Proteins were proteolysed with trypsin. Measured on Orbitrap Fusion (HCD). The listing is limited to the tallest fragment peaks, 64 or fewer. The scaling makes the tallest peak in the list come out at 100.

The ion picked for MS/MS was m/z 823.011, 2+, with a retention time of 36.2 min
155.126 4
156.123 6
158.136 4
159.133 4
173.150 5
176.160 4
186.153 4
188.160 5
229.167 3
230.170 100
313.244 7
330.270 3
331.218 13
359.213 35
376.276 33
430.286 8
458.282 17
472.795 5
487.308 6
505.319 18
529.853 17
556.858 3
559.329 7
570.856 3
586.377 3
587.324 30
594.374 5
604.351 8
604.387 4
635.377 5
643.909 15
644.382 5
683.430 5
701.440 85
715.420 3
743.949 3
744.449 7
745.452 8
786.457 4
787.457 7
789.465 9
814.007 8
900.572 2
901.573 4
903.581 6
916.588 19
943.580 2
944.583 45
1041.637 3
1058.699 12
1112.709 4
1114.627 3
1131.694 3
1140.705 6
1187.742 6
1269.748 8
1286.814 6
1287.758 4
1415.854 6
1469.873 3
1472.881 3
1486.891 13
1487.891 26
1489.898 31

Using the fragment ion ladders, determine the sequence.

The precursor, m/z 823.011 with charge state 2+, has neutral mass 1644.007 Da.

y series read C-terminus first; origin at water plus a proton (19.018):
y1 376.276: +357.258 = K(+229.16)
y2 505.319: +129.043 = E
y3 604.387: +99.068 = V
y4 701.440: +97.053 = P
y5 1058.699: +357.259 = K(+229.16)
y6 1187.742: +129.043 = E
y7 1286.814: +99.072 = V
Gap between the last y ion and the whole peptide (MH+): 358.20 = E with the terminal +229.16

The b ladder begins at 1.007 (a proton) and is read from the N-terminus:
b1 359.213: +358.206 = E with the terminal +229.16
b2 458.282: +99.069 = V
b3 587.324: +129.042 = E
b4 944.583: +357.259 = K(+229.16)
b5 1041.637: +97.054 = P
b6 1140.705: +99.068 = V
b7 1269.748: +129.043 = E
MH+ less water exceeds the last b ion by 357.26, corresponding to K(+229.16)

The peptide [TMT6plex]-EVEK[TMT6plex]PVEK[TMT6plex] is the match, with a theoretical mass of 1644.007 Da.

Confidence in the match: near certain
Ion assignments: intact tag 230.17 | a1 331.22 | b1 359.21 | y1 376.28 | a2 430.29 | b2 458.28 | b4++ 472.80 | y2-H2O 487.31 | y2 505.32 | y5++ 529.85 | a3 559.33 | b6++ 570.86 | y3-H2O 586.38 | b3 587.32 | y6++ 594.37 | y3 604.39 | b7++ 635.38 | y7++ 643.91 | y4-H2O 683.43 | y4 701.44 | prec-H2O++ 814.01 | a4 916.59 | b4 944.58 | b5 1041.64 | y5 1058.70 | a6 1112.71 | b6 1140.71 | y6 1187.74 | b7 1269.75 | y7 1286.81